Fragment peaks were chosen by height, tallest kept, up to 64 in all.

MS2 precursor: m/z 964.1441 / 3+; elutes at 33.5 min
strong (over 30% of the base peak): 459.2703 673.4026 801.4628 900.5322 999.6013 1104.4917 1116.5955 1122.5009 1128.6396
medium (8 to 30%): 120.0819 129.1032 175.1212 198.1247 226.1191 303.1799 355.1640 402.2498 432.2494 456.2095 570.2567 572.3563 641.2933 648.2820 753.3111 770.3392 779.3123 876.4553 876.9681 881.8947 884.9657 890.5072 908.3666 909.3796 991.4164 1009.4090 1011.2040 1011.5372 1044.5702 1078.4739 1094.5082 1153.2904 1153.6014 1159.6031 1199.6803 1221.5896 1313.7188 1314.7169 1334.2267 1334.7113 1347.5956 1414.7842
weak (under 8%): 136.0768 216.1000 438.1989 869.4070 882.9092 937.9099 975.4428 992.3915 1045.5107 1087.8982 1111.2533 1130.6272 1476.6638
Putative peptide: FFTDHMETLPQETNAEVVQTLGVQR [almost certain]
Precursor error: +4.8 ppm | Explained intensity: 74% | Bond coverage: 18 of 24 | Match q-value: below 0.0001 | Residues the ladder does not order: F1-H5, M6-E7, P10-Q11
Ions assigned:
120.0819	Imm-F
175.1212	y1
198.1247	internal PQ-CO
216.1000	internal TN
226.1191	internal PQ
303.1799	y2
355.1640	internal PQE
402.2498	y3
456.2095	internal PQET
459.2703	y4
570.2567	internal PQETN
572.3563	y5
641.2933	internal PQETNA
648.2820	b5
673.4026	y6
801.4628	y7
876.4553	y16-NH3^2
881.8947	b15^2
884.9657	y16^2
900.5322	y8
908.3666	b7
937.9099	b16-NH3^2
991.4164	b8-H2O
999.6013	y9
1009.4090	b8
1094.5082	a9
1104.4917	b9-H2O
1122.5009	b9
1128.6396	y10
1199.6803	y11
1313.7188	y12
1314.7169	y12 isotope
1347.5956	b11
1414.7842	y13
1476.6638	b12

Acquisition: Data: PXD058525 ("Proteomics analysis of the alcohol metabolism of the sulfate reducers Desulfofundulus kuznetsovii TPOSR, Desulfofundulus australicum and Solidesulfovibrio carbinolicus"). Conditions of this sample: material: cells; genotype: wild type; treatment: electron donor: ethanol; dose: 20 mM; medium: sulfate basal medium with cobalt and vitamin B12; time: mid-exponential phase. Proteolytic enzyme: trypsin. The peptide ions were fragmented by HCD; the mass spectrometer was Orbitrap Exploris 480.